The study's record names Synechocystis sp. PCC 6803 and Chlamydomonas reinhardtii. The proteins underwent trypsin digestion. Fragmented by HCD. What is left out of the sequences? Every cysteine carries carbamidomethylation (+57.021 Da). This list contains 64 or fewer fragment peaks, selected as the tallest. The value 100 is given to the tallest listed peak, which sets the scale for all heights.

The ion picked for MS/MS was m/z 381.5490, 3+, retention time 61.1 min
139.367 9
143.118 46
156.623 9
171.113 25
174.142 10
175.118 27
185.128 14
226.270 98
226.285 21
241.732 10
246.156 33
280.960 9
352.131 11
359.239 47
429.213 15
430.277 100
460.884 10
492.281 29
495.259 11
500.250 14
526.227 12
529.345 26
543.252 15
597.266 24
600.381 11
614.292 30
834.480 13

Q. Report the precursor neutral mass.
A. 1141.625 Da, from (m/z − 1.00728) × 3.

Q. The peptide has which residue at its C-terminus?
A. R = arginine.

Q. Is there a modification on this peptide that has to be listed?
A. None to report.

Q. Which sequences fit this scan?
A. NPPYAAVALAR
Reliability: very strong, 99%

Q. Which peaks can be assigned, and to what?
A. 143.12: int(AV-CO) | 171.11: int(AV) | 175.12: y1 | 185.13: int(AL) | 246.16: y2 | 359.24: y3 | 429.21: int(PPYA) | 430.28: y4 | 500.25: int(PPYAA) | 526.23: b5-NH3 | 529.35: y5 | 543.25: b5 | 597.27: b6-NH3 | 600.38: y6 | 614.29: b6 | 834.48: y8

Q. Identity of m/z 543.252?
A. m/z 543.252 is b5: the first 5 residues (NPPYA), charge 1+.